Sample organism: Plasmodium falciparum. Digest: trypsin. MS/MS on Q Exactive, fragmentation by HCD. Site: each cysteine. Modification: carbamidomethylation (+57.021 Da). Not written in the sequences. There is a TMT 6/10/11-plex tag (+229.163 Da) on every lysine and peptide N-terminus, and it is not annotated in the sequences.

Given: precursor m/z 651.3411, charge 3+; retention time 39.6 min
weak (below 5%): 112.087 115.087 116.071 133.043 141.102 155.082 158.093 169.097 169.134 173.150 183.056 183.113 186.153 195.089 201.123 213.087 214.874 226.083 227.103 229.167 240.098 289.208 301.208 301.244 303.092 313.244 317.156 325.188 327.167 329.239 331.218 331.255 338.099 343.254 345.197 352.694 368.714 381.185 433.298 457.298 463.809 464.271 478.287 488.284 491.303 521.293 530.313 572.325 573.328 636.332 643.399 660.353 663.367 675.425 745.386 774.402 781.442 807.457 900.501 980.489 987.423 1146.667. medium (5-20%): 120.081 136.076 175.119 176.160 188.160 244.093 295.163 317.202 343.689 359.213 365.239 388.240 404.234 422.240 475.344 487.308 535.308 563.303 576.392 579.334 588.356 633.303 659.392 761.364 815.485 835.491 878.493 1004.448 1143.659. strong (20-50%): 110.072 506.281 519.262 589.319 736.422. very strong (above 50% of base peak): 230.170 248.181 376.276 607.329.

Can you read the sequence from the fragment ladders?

The neutral mass calculated from the precursor m/z 651.3411 and charge 3+ is 1951.001 Da.

Reading from the C-terminal end, the y series starts at water plus a proton (19.018):
y1 376.276: +357.258 = K(+229.16)
y2 475.344: +99.068 = V
y3 576.392: +101.048 = T
y4 736.422: +160.030 = C(+57.02)
y5 835.491: +99.069 = V
Step from the last y ion to MH+: 1116.52 = a gap that this step does not resolve

In the b series, reading runs from the N-terminus and begins at a proton (1.007):
b1 317.202: +316.195 = S with the terminal +229.16
b2 404.234: +87.032 = S
b3 519.262: +115.028 = a mass that would fit D
b4 633.303: +114.041 = N
b5 761.364: +128.061 = Q
b7 1004.448: +243.084 = a gap that may be D + Q, or E + N, or G + W (this step gives no order)

Given the precursor mass, the b ion at 1004.448 and the y ion at 835.491 break bonds that are 113.08 apart: L/I

The steps fix SS<115.028>NQ<243.084>LVCTVK, where a mass stands for residues that they leave open. Any L could be I.

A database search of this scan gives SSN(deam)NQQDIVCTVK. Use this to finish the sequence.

Gap 115.028 -> N(deam) (115.027)
Gap 243.084 -> QD (243.086)
Peptide mass: 1951.009 Da (calculated).

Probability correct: 0.98
Peak labels: 133.043 is Imm-C(cam), 230.170 is intact tag, 289.208 is a(1), 317.202 is b(1), 368.714 is y(4)^2+, 376.276 is y(1), 404.234 is b(2), 475.344 is y(2), 519.262 is b(3), 576.392 is y(3), 633.303 is b(4), 736.422 is y(4), 761.364 is b(5), 835.491 is y(5), 987.423 is b(7)-NH3, 1004.448 is b(7)